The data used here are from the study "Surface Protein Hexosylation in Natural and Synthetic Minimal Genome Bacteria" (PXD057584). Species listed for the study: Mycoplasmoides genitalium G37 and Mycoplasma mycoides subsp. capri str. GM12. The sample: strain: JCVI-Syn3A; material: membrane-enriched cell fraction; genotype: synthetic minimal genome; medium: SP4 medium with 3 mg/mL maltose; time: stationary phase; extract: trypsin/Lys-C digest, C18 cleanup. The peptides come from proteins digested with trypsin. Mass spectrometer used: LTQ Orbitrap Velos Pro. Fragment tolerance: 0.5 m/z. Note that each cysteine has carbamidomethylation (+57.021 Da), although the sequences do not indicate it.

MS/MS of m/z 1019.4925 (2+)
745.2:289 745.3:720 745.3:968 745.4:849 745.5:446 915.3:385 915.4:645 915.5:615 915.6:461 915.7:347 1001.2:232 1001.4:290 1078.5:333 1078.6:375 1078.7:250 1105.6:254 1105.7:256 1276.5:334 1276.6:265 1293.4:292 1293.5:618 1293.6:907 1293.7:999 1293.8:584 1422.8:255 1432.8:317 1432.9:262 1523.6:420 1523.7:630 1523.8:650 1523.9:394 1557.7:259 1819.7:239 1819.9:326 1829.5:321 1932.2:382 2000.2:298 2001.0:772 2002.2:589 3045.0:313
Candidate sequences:
* NSLSLTENTYGIYTGYNK (highly likely)
Formula: C90H136N22O32
Calculated mass: 2036.9691 Da
Error: +0.7 ppm
Cleavages seen: 6 of 17
Neutral mass: 2036.970 Da
Cleavage: one end was not made by the enzyme
Residues whose order the peaks leave open: N1-L5, N8-T9, G11-T14, G15-K18
Peaks accounted for:
745.2 289 y6 or b7
745.3 720 unassigned
745.3 968 unassigned
745.4 849 unassigned
745.5 446 unassigned
915.3 385 unassigned
915.4 645 y8
915.5 615 unassigned
915.6 461 unassigned
915.7 347 unassigned
1001.2 232 unassigned
1001.4 290 unassigned
1078.5 333 unassigned
1078.6 375 y9
1078.7 250 unassigned
1105.6 254 unassigned
1105.7 256 b10-H2O
1276.5 334 unassigned
1276.6 265 b12-NH3 or y11-NH3
1293.4 292 unassigned
1293.5 618 unassigned
1293.6 907 unassigned
1293.7 999 y11
1293.8 584 unassigned
1422.8 255 y12
1432.8 317 unassigned
1432.9 262 unassigned
1523.6 420 unassigned
1523.7 630 unassigned
1523.8 650 y13
1523.9 394 unassigned
1557.7 259 b14
1819.7 239 unassigned
1819.9 326 unassigned
1829.5 321 unassigned
1932.2 382 unassigned
2000.2 298 unassigned
2001.0 772 unassigned
2002.2 589 unassigned
3045.0 313 unassigned